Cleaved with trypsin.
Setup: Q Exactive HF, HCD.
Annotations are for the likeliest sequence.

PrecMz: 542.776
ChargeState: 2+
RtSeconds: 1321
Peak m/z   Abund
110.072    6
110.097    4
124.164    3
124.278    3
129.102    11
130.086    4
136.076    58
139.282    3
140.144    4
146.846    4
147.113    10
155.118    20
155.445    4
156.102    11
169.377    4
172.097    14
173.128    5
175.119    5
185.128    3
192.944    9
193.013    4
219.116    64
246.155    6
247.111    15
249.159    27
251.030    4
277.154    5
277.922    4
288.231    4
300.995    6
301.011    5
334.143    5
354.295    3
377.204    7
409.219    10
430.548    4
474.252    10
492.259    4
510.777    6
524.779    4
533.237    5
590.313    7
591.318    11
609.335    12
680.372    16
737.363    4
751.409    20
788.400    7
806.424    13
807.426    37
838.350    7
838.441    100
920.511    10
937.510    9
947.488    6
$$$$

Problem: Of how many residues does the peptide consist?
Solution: Number of residues: 9.

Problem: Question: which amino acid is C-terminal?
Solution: R, that is, arginine.

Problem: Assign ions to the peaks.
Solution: y1 at 175.119, y2 at 246.155, y3 at 409.219, y4 at 609.335, y5 at 680.372, y6 at 751.409, y7 at 838.441, y8 at 937.510, b2 at 247.111, b3 at 334.143, a2 at 219.116, parent-CH4SO 2+ at 510.777, imm(Y) at 136.076

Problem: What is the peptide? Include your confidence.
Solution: M[Oxidation]VSAAK[Lactyl]YAR (probable)

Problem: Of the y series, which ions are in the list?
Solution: y1, y2, y3, y4, y5, y6, y7 and y8.

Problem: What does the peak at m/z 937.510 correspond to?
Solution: m/z 937.510 = y8; the last 8 residues (VSAAKYAR), charge 1+.

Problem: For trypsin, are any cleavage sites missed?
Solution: None present.